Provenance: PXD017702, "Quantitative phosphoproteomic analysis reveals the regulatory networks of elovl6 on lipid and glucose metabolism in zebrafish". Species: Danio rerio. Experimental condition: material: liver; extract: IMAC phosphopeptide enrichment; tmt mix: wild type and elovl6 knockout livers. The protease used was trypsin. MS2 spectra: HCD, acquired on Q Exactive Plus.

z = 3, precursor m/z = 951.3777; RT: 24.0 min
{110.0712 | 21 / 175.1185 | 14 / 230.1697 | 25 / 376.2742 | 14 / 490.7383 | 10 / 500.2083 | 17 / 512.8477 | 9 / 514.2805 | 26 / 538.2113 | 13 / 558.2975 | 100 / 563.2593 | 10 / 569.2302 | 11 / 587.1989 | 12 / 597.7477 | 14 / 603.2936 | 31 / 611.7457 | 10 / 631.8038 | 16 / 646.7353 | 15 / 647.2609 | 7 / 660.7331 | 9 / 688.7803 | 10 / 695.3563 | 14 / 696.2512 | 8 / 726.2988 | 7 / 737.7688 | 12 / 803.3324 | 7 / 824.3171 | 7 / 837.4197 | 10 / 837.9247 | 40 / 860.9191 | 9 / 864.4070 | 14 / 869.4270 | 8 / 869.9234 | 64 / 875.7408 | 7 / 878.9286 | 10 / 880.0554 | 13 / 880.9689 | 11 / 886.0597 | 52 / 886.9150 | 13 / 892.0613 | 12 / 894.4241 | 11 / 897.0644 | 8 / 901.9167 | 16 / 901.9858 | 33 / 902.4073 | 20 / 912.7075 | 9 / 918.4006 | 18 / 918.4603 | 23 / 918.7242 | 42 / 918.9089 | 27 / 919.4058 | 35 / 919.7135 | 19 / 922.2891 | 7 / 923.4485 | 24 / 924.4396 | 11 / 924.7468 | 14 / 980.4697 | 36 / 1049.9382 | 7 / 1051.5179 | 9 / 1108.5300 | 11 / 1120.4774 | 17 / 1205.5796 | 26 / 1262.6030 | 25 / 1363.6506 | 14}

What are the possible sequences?
1. [Acetyl]-ADRDS[Phospho]GS[Phospho]EHGGFATGPGAGPMHPGAASR	99%

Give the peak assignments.
y6 558.2975 | precursor-H3PO4³⁺ 918.7242 | y10 980.4697 | y13²⁺ 603.2936 | y13 1205.5796 | y14 1262.6030 | y9 923.4485 | immonium H 110.0712 | b4 500.2083 | y14²⁺ 631.8038 | y1 175.1185 | y7 695.3563 | y15 1363.6506 | b11-H3PO4²⁺ 587.1989 | y12 1108.5300 | b5-H3PO4 569.2302 | y10²⁺ 490.7383 | b12-H3PO4²⁺ 660.7331 | b13-H3PO4²⁺ 696.2512 | b8-H3PO4 922.2891

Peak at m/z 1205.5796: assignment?
Ion y13 is the peak at m/z 1205.5796: the last 13 residues (PGAGPMHPGAASR), charge 1+.

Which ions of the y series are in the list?
y1, y6, y7, y9, y10, y12, y13, y14 and y15.